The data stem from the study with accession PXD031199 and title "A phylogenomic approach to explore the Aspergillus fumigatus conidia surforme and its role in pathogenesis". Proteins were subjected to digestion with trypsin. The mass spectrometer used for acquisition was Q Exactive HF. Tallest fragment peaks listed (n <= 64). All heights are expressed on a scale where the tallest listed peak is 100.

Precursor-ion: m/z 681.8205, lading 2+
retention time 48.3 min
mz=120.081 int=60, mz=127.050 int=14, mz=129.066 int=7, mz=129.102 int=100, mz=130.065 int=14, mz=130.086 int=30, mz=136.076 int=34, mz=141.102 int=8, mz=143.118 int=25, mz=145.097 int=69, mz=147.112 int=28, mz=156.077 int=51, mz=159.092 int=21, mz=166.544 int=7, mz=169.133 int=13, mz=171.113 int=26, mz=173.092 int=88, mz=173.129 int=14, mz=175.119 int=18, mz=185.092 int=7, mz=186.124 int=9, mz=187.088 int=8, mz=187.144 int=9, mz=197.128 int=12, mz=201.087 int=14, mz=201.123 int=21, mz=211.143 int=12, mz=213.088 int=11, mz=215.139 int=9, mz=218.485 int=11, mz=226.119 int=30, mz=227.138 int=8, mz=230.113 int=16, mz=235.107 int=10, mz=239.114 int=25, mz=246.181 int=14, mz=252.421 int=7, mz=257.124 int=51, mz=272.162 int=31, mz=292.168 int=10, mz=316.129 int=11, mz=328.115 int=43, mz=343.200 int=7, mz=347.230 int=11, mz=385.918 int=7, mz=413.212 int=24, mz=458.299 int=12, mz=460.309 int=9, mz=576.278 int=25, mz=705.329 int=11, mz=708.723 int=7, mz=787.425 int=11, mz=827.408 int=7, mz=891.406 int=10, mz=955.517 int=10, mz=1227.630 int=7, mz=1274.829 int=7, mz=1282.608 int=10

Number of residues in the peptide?
Residue count: 12.

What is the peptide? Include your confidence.
#1 TAVAEWEYGVTH (prob. 0.99)

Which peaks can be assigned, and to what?
173.09 b2; 145.10 a2; 156.08 y1; 257.12 y2; 136.08 Imm-Y; 272.16 b3; 576.28 y5; 239.11 y2-H2O; 413.21 y4; 159.09 Imm-W; 705.33 y6; 891.41 y7; 343.20 b4

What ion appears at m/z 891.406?
mz=891.406; ion=y7; description=the last 7 residues (WEYGVTH), charge 1+

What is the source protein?
Glutaminase GtaA (AFUA_3G07030, Q4WWT9, Aspergillus fumigatus), residues 170 to 181; number of other genes with the same peptide: 1.

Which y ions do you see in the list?
y1, y2, y4, y5, y6 and y7.